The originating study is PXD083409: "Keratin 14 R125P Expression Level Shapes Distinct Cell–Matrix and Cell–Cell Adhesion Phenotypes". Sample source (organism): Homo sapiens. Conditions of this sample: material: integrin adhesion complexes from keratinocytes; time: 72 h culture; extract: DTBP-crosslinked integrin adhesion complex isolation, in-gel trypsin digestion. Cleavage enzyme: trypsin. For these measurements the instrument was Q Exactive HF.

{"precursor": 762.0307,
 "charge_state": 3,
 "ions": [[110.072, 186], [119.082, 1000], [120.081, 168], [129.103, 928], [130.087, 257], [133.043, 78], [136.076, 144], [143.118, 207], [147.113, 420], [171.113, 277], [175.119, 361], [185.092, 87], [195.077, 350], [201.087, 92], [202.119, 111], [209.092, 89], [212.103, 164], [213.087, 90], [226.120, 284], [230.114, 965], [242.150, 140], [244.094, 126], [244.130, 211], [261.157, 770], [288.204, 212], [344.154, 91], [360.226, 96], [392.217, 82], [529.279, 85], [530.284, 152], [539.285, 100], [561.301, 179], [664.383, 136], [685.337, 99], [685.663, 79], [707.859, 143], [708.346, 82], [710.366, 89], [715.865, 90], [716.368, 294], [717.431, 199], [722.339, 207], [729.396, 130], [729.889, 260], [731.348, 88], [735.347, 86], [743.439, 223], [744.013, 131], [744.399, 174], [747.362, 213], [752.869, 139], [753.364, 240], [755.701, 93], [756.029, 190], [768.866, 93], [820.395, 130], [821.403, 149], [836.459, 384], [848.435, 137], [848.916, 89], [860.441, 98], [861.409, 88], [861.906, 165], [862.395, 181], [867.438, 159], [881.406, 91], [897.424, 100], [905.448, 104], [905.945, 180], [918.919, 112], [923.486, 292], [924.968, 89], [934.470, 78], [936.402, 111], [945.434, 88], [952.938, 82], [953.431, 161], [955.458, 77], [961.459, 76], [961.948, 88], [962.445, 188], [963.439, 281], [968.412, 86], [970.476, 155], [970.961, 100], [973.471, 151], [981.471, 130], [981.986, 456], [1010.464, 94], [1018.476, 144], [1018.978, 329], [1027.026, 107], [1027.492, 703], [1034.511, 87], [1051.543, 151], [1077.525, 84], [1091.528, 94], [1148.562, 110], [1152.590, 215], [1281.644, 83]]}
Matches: {"SESESNKVAAETQSPSLFGSTK": "90%"}
Mods: none
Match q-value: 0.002
Protein: Nuclear pore complex protein Nup50 (NUP50, Q9UKX7)
Protein positions: 208-229
Measured neutral mass: 2283.070 Da
Termini: one end was not made by the enzyme
Order taken from the database: S1-E2, S3-V8, P15-L17, G19-S20
Interpreted peaks: 129.103 -> y(1)-H2O; 981.986 -> y(19)-H2O^2; 147.113 -> y(1); 836.459 -> y(8); 1018.978 -> b(20)^2; 923.486 -> y(9); 130.087 -> y(1)-NH3; 1152.590 -> y(11); 756.029 -> parent-H2O^3; 120.081 -> imm F; 1051.543 -> y(10); 539.285 -> y(5); 1010.464 -> b(20)-NH3^2; 861.409 -> b(8); 1034.511 -> y(20)^2; 1281.644 -> y(12); 392.217 -> y(4)